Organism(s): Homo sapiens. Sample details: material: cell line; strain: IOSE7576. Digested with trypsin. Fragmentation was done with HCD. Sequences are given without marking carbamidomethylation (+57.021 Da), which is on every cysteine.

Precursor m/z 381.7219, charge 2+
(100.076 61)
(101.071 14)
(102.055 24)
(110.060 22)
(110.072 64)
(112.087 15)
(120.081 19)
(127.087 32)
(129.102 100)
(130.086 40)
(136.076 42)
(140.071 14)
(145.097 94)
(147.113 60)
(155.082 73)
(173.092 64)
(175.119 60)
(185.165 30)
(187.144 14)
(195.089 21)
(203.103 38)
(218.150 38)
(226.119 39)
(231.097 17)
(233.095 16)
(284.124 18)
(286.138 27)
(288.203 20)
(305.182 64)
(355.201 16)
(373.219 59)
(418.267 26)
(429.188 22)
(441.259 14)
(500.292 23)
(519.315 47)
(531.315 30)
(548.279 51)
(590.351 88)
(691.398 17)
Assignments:
y_1-H2O	129.102
y_1-NH3	130.086
a_2	145.097
y_1	147.113
b_2-H2O	155.082
b_2	173.092
y_2	218.150
b_3-H2O	226.119
y_3	305.182
y_4	418.267
y_5	519.315
y_6	590.351
y_7	691.398
Best match: ATATISAK (0.99)
Mods: none
Chemical formula: C32H59N9O12
Monoisotopic mass: 761.4283 Da
Mass error: +1.2 ppm
Explained intensity: 49%
Backbone bonds with an ion: 7 of 7
Protein: WW domain-binding protein 11 (WBP11, Q9Y2W2)
Location: 558-565
Taxon: Homo sapiens
Precursor neutral mass: 761.429 Da